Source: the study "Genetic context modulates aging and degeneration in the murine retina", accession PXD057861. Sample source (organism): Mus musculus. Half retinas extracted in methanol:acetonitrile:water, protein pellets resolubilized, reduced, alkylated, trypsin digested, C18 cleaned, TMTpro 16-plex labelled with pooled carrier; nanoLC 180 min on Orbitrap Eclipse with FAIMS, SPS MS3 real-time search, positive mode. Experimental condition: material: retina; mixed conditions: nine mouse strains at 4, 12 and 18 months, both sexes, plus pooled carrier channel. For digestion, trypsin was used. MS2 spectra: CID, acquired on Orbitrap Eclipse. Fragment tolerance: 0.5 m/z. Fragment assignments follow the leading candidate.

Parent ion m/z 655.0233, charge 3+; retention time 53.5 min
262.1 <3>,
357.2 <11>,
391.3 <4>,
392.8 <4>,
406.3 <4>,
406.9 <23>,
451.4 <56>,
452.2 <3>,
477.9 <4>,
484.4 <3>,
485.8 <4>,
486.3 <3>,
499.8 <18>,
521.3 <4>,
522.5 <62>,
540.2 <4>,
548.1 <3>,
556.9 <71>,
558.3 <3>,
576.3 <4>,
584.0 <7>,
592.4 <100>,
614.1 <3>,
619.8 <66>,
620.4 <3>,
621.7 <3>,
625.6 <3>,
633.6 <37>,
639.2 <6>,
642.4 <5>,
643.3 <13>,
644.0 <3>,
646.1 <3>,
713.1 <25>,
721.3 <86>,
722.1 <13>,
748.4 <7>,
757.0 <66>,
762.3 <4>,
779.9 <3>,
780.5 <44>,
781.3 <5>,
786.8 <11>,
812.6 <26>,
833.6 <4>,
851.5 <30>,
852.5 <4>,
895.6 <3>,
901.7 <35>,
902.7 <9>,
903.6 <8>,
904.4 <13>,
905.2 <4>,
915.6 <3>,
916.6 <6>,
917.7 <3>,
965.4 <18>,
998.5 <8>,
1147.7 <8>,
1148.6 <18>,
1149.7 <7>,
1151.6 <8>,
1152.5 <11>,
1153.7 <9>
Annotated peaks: 451.4 -> y1 +K[TMTpro], 522.5 -> y2 +A, 780.5 -> y4 +EE, 851.5 -> y5 +A, 965.4 -> y6 +N, 1151.6 -> y7 +W, 576.3 -> y7 2+, 357.2 -> b4 2+, 812.6 -> b5 +V, 406.9 -> b5 2+, 998.5 -> b6 +W, 499.8 -> b6 2+, 556.9 -> b7 2+ +N, 592.4 -> b8 2+ +A, 721.3 -> b10 2+ +EE, 757.0 -> b11 2+ +A, 833.6 -> y5-H2O, 452.2 -> y1 isotope, 781.3 -> y4 isotope, 852.5 -> y5 isotope
Best hit: [TMTpro]-AHAEVWNAEEAK[TMTpro]
Estimated probability: 0.99
Formula: C75[13C]14H137N19[15N]4O26
Monoisotopic mass: 1962.0456 Da
Cleavages seen: 7 of 11
From protein: Aryl-hydrocarbon-interacting protein-like 1 (Aipl1, Q924K1)
Position in protein: 273-284
Taxon: Mus musculus
Order taken from the database: A1-E4